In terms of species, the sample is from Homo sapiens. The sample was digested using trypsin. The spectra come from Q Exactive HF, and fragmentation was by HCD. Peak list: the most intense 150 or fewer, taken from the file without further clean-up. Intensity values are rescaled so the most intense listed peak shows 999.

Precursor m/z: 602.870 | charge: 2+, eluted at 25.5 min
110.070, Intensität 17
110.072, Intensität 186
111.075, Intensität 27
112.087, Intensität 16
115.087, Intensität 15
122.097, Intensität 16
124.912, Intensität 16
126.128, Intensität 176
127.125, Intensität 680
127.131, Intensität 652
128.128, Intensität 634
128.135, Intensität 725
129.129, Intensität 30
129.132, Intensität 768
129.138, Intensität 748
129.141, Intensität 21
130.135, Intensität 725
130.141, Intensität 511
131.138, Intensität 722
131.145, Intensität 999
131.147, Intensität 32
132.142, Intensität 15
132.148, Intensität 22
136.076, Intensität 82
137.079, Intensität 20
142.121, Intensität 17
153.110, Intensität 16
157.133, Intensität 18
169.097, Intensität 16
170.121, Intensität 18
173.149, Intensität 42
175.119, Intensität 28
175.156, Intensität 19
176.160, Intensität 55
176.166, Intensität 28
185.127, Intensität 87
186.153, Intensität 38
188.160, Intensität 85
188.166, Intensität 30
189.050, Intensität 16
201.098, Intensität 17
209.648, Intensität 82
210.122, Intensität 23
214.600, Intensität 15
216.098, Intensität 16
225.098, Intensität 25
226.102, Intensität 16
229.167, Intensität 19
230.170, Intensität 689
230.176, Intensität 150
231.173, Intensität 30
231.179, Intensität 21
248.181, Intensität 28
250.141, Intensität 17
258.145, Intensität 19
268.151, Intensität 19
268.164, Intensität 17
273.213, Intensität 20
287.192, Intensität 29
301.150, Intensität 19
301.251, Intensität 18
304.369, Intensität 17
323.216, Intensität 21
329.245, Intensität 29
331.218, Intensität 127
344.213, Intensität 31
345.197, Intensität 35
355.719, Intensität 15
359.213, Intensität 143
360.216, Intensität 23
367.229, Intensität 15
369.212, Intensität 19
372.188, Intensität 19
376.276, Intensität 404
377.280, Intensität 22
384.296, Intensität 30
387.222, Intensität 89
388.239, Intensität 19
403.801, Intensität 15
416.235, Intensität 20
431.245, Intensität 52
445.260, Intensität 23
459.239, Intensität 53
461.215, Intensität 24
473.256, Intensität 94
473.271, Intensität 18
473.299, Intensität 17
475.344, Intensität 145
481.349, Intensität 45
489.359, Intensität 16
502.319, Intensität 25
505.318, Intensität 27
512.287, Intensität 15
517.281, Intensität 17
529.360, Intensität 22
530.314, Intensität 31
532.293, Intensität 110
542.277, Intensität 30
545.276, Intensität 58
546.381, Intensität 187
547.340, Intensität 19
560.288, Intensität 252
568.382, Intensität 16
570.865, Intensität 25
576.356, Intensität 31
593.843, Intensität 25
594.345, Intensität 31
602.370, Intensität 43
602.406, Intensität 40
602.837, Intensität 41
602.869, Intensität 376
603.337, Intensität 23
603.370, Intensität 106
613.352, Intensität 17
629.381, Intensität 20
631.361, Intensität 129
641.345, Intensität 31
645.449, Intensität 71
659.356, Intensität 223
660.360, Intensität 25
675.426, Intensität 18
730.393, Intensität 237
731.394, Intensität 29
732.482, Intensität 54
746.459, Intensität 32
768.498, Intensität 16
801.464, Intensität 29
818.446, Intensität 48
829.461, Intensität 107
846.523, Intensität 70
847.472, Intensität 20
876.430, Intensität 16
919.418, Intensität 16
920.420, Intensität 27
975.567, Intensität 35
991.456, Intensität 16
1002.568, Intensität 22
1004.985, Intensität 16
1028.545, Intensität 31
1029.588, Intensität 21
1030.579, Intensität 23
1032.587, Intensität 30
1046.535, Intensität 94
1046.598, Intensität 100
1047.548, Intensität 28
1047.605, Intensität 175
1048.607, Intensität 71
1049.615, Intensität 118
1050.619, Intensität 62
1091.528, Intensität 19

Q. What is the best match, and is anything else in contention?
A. (tmt)-ENSVAVK(tmt)
Est. probability: 99%

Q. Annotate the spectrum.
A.
126.128: tag reporter
127.125: tag reporter
127.131: tag reporter
128.128: tag reporter
128.135: tag reporter
129.129: tag reporter
129.132: tag reporter
129.138: tag reporter
129.141: tag reporter
130.135: tag reporter
130.141: tag reporter
131.138: tag reporter
131.145: tag reporter
131.147: tag reporter
132.142: tag reporter M+1
132.148: tag reporter M+1
230.170: tag ion
231.173: tag ion M+1
258.145: SVA internal
301.150: NSV internal
331.218: a1
359.213: b1
360.216: b1 M+1
372.188: NSVA internal
376.276: y1
377.280: y1 M+1
445.260: a2
473.256: b2
475.344: y2
532.293: a3
542.277: b3-H2O
546.381: y3
560.288: b3
602.869: precursor++
603.370: precursor++ M+1
631.361: a4
641.345: b4-H2O
645.449: y4
659.356: b4
660.360: b4 M+1
730.393: b5
731.394: b5 M+1
732.482: y5
801.464: a6
829.461: b6
846.523: y6

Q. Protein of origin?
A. Unconventional myosin-Ia (MYO1A, Q9UBC5), residues 1009 to 1015.